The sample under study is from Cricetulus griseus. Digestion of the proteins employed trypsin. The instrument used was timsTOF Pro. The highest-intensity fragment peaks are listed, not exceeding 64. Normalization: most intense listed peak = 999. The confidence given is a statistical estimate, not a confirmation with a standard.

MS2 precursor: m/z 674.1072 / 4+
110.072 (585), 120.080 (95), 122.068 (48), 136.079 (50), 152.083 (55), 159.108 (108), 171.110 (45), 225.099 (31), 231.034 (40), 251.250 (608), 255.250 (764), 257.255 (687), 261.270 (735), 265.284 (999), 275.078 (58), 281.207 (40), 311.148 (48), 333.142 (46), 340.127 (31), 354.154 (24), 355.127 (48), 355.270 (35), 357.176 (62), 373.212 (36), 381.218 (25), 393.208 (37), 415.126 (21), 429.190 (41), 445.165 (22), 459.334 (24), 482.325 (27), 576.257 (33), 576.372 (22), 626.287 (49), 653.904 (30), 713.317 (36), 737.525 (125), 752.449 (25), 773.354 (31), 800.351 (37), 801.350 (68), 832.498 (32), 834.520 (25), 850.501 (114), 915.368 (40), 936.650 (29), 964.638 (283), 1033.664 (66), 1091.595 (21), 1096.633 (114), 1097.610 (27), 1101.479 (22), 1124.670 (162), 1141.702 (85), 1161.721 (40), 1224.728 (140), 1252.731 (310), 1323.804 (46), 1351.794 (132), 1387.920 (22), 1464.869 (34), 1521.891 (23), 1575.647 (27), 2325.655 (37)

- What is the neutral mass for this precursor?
  Mass (neutral) 2692.400 Da, computed as (m/z − 1.00728) × 4.

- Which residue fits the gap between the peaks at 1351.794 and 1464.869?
  Taking the difference yields 113.075, in agreement with leucine or isoleucine (L/I), residue mass 113.084.

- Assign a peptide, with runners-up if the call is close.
  1. [+304.2071]-K[+304.2071]LNC[+57.0215]QVIGASVDSHFC[+57.0215]HL 99%

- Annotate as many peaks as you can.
  110.072 = immonium H; 1252.731 = b5; 964.638 = b3; 1124.670 = b4; 1224.728 = a5; 1351.794 = b6; 737.525 = b1; 120.080 = immonium F; 1323.804 = a6; 429.190 = y3; 915.368 = y7; 800.351 = y6; 713.317 = y5; 1464.869 = b7; 576.257 = y4; 936.650 = a3; 752.449 = b8-H2O²⁺; 1521.891 = b8; 1101.479 = y9; 445.165 = HFC[+57.0215] internal

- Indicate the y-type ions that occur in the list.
  y3, y4, y5, y6, y7 and y9.